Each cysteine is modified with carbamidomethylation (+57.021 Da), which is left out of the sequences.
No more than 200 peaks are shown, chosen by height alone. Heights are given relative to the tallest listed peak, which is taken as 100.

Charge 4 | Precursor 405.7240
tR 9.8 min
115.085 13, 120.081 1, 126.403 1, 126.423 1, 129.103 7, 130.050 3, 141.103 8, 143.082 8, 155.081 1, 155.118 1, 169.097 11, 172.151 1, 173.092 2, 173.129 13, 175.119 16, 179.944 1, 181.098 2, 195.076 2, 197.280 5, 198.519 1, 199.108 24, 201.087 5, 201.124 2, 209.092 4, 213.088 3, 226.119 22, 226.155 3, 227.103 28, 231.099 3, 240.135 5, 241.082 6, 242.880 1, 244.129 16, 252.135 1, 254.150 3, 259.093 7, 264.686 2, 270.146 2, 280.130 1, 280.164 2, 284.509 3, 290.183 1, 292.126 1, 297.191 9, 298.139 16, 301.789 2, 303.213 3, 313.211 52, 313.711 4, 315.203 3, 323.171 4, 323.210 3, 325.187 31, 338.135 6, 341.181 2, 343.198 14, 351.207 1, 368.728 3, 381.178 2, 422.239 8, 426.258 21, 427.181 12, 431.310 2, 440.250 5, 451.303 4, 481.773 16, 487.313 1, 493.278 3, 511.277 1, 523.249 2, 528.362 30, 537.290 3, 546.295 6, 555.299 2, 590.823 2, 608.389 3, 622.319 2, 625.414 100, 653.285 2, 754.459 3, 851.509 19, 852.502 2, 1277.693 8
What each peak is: 625.414 = y_5; 313.211 = y_5++; 325.187 = b_4-H2O; 528.362 = y_4; 227.103 = int(EP); 199.108 = int(EP-CO); 226.119 = b_3-H2O; 426.258 = y_7++; 851.509 = y_7; 481.773 = y_8-H2O++; 244.129 = b_3; 175.119 = y_1; 298.139 = int(PAE); 343.198 = b_4; 115.085 = a_2; 173.129 = int(TV-CO); 427.181 = int(PAEE); 169.097 = int(PA); 1277.693 = y_11; 422.239 = b_5-H2O; 141.103 = int(PA-CO); 143.082 = b_2; 259.093 = int(EE); 241.082 = int(EE-H2O); 546.295 = y_9-H2O++; 440.250 = b_5; 201.087 = int(AE); 451.303 = int(PPKK); 209.092 = int(EP-H2O); 313.711 = y_5++ M+1; 226.155 = int(PK); 608.389 = y_5-NH3; 284.509 = y_7+++; 754.459 = y_6; 368.728 = y_6-H2O++; 315.203 = a_4; 231.099 = int(EE-CO); 303.213 = y_2; 323.210 = int(PPK); 493.278 = y_13+++; 173.092 = int(AT); 590.823 = y_10++; 264.686 = y_4++; 555.299 = y_9++; 201.124 = int(TV); 431.310 = y_3; 622.319 = b_7-H2O; 155.081 = int(AT-H2O); 280.130 = int(PAE-H2O)
Peptide matches:
  AATVPAEEPEPPKKR	0.99
Chemical formula: C71H118N20O23
Calculated mass: 1618.8679 Da
Precursor mass error: -0.6 ppm
Explained intensity: 87%
Bonds covered: 12 of 14
Taxon: Sordaria macrospora
Observed mass: 1618.867 Da
Residues the ladder does not order: none

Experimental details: Origin (species): Sordaria macrospora. Sample details: strain: R19027 (wild type); genotype: wild type; genome: PRJNA391581; material: mycelium; time: 7 days; medium: BMM liquid medium; method: trypsin digestion, pH 8. Protein digestion was performed with trypsin.